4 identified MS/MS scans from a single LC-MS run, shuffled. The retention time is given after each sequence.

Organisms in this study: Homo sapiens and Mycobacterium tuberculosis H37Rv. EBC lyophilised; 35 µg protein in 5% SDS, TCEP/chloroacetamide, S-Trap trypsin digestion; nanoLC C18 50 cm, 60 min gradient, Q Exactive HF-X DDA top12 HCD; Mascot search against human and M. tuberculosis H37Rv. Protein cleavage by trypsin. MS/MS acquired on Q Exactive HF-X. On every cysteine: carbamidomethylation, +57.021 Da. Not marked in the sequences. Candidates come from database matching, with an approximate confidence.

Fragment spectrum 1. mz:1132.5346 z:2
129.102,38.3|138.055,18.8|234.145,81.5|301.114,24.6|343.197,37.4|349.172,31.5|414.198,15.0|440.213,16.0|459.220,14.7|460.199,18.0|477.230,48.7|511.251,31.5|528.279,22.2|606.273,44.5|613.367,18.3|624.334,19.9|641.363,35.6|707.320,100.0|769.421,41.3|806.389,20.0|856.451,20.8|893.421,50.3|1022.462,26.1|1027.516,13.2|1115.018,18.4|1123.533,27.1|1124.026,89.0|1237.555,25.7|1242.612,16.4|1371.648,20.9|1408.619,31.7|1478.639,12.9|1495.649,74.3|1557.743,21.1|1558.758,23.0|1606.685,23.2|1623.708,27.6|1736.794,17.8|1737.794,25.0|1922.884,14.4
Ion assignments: y1-H2O+ at 129.102; y2+ at 234.145; internal-DNA at 301.114; b3+ at 343.197; y3+ at 349.172; internal-DNAL at 414.198; b4-NH3+ at 440.213; y4-H2O+ at 459.220; y4-NH3+ at 460.199; y4+ at 477.230; b5-NH3+ at 511.251; b5+ at 528.279; y5+ at 606.273; a6+ at 613.367; b6-NH3+ at 624.334; b6+ at 641.363; y6+ at 707.320; b7+ at 769.421; y7+ at 806.389; b8+ at 856.451; y8+ at 893.421; y9+ at 1022.462; b10+ at 1027.516; prec-H2O++ at 1123.533; prec-NH3++ at 1124.026; y11+ at 1237.555; b12+ at 1242.612; b13+ at 1371.648; y13+ at 1408.619; y14+ at 1495.649; b15+ at 1557.743; b15+ isotope at 1558.758; y15-NH3+ at 1606.685; y15+ at 1623.708; y16+ at 1736.794; y16+ isotope at 1737.794
Assignment: KVDNALQSGNSQESVTEQDSK (firm, 99%)
Elution time: 19.6 minutes

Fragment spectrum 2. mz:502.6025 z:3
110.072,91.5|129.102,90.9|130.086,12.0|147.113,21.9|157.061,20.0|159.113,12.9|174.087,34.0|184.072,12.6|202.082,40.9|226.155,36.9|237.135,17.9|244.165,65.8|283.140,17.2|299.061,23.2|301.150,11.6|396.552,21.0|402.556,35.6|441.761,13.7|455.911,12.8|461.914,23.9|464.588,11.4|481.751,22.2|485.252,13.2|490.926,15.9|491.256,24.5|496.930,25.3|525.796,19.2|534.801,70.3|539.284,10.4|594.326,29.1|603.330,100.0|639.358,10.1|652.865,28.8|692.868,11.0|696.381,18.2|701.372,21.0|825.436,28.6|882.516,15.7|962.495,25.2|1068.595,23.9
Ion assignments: immonium H at 110.072; y1-H2O+ at 129.102; y1-NH3+ at 130.086; y1+ at 147.113; a2+ at 174.087; b2-H2O+ at 184.072; b2+ at 202.082; y2-H2O+ at 226.155; internal-VH at 237.135; y2+ at 244.165; b3-H2O+ at 283.140; b3+ at 301.150; y9+++ at 402.556; y7++ at 441.761; y11+++ at 464.588; prec-NH3+++ at 496.930; y8-H2O++ at 525.796; y8++ at 534.801; y9-H2O++ at 594.326; y9++ at 603.330; y10++ at 652.865; y11++ at 696.381; y7+ at 882.516; y8+ at 1068.595
Assignment: NSVHWERPQKPK (firm, 99%)
Elution time: 18.7 minutes

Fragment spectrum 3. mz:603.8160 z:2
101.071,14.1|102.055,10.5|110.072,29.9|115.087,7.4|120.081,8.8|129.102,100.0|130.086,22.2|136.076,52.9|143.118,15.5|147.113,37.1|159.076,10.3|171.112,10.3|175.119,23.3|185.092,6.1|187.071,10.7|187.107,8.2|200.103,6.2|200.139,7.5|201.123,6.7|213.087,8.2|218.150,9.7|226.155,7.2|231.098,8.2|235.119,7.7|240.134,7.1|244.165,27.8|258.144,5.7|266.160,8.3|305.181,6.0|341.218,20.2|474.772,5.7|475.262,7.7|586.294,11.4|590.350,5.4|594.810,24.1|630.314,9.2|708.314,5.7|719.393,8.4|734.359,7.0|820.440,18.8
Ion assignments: a1+ at 102.055; y1-H2O+ at 129.102; y1-NH3+ at 130.086; y1+ at 147.113; y2-H2O+ at 200.139; y2-NH3+ at 201.123; y2+ at 218.150; a2+ at 231.098; y3+ at 305.181; y9++ at 474.772; y6+ at 590.350; prec-H2O++ at 594.810; y7+ at 719.393; y8+ at 820.440
Assignment: EEKTEALTSAK (firm, 99%)
Elution time: 19.6 minutes

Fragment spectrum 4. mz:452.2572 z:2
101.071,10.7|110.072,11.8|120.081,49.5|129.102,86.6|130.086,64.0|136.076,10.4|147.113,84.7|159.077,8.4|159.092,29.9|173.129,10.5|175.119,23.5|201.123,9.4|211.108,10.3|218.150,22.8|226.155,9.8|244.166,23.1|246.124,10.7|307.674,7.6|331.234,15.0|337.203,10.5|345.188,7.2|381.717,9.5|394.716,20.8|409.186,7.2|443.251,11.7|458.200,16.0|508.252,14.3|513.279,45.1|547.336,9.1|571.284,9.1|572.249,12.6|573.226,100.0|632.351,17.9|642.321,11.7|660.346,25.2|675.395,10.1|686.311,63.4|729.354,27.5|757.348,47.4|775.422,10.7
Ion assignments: immonium Q at 101.071; immonium F at 120.081; y1-H2O+ at 129.102; y1-NH3+ at 130.086; y1+ at 147.113; a2+ at 201.123; b2-H2O+ at 211.108; y2-H2O+ at 226.155; y2+ at 244.166; y6++ at 381.717; prec-H2O++ at 443.251; b4+ at 513.279; y4+ at 547.336; a5+ at 632.351; b5+ at 660.346; y5+ at 675.395
Assignment: (fo)-LSQRFPK (good, 90%)
Elution time: 29.4 minutes